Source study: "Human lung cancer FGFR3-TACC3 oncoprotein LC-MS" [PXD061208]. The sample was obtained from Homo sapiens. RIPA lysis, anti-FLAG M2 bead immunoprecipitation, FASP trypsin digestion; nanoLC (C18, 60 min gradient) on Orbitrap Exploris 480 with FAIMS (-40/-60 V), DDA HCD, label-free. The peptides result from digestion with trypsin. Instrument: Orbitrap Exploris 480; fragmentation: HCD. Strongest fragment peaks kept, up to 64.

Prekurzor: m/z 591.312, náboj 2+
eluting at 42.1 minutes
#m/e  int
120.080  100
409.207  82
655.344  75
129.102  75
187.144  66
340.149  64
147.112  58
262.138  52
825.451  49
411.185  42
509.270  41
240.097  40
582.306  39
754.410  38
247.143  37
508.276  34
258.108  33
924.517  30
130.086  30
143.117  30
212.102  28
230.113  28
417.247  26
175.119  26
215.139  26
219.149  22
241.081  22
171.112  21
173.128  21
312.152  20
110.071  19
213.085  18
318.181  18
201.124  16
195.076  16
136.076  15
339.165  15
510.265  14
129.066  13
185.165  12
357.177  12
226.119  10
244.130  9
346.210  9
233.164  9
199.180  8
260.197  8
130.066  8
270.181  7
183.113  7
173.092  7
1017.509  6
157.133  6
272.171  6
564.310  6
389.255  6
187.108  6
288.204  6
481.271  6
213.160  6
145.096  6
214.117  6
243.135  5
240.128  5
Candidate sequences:
1. QEVAVFVFDK | very high
Chemical formula: C56H84N12O16
Intensity explained: 72%
Backbone bonds with an ion: 8 of 9
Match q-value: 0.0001
Observed mass: 1180.609 Da
Annotated peaks:
  147.11 y_1
  262.14 y_2
  409.21 y_3
  508.28 y_4
  655.34 y_5
  754.41 y_6
  825.45 y_7
  924.52 y_8
  258.11 b_2
  357.18 b_3
  129.10 y_1-18
  130.09 y_1-17
  244.13 y_2-18
  240.10 b_2-18
  241.08 b_2-17
  339.17 b_3-18
  340.15 b_3-17
  411.19 b_4-17
  509.27 b_5-18
  1017.51 b_9-18
  230.11 a_2
  582.31 parent-18^2+
  143.12 internal VA-28
  171.11 internal VA
  219.15 internal VF-28
  247.14 internal VF
  270.18 internal VAV
  318.18 internal AVF
  346.21 internal VFV
  417.25 internal VAVF
  120.08 Imm-F